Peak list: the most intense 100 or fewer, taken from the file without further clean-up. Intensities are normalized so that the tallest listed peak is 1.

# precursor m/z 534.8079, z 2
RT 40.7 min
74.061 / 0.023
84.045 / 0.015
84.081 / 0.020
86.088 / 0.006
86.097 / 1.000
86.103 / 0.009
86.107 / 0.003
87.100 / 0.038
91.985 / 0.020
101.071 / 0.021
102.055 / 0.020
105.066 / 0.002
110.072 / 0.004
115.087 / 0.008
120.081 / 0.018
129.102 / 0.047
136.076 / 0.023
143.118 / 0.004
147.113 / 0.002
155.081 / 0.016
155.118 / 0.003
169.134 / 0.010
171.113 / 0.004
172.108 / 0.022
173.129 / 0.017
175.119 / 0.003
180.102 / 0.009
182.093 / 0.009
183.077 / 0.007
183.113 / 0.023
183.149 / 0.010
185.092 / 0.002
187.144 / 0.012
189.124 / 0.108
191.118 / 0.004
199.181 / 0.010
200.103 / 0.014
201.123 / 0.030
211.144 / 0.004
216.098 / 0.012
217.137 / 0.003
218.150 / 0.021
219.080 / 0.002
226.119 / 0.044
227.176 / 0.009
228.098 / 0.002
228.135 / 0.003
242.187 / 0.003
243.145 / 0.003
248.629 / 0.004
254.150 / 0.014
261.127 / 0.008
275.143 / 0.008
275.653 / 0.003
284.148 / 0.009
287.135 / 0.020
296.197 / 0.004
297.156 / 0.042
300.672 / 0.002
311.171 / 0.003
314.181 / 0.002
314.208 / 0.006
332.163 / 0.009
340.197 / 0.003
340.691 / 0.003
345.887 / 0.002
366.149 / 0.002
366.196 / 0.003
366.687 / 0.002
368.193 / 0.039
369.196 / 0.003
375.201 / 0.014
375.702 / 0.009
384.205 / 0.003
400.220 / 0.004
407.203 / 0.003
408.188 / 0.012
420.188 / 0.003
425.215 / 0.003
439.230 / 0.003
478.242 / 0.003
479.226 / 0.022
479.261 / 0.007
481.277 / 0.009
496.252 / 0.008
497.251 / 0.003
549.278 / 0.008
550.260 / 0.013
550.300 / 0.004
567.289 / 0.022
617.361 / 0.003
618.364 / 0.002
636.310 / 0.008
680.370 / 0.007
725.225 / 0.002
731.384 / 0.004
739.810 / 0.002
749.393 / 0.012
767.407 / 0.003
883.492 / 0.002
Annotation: 189.124 = y2 +LG; 200.103 = b2 +QA; 297.156 = b3 +P; 425.215 = b4 +Q; 496.252 = b5 +A; 567.289 = b6 +A; 680.370 = b7 +L; 767.407 = b8 +S; 171.113 = y2-18; 182.093 = b2-18; 183.077 = b2-17; 407.203 = b4-18; 408.188 = b4-17; 478.242 = b5-18; 479.226 = b5-17; 549.278 = b6-18; 550.260 = b6-17; 749.393 = b8-18; 101.071 = a1; 172.108 = a2; 173.129 = internal LS-28; 183.113 = internal LS-18; 199.181 = internal LL-28; 201.123 = internal LS; 226.119 = internal PQ; 227.176 = internal LL; 296.197 = internal LSL-18; 314.208 = internal LSL; 368.193 = internal APQA; 481.277 = internal PQAAL; 84.045 = Q-17 immonium; 86.097 = L/I immonium; 87.100 = L/I immonium isotope; 369.196 = internal APQA isotope; 497.251 = b5 isotope
Candidate peptides:
1. QAPQAALSLLG - 90%
Monoisotopic mass: 1067.5975 Da
Precursor mass error: +3.5 ppm
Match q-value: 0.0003
Stretches of unproven order: Q1-A2, L10-G11

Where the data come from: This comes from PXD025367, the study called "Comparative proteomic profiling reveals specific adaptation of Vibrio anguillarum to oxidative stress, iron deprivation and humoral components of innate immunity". This sample is of Vibrio anguillarum origin. The study examines how the fish pathogen Vibrio anguillarum adapts its proteome to conditions mimicking vibriosis: growth phase, oxidative stress, iron limitation and exposure to salmon serum (complement). Cell pellets and secretomes were profiled by label-free proteomics. Enzymatic digestion was performed using trypsin. MS/MS on Q Exactive, fragmentation by HCD.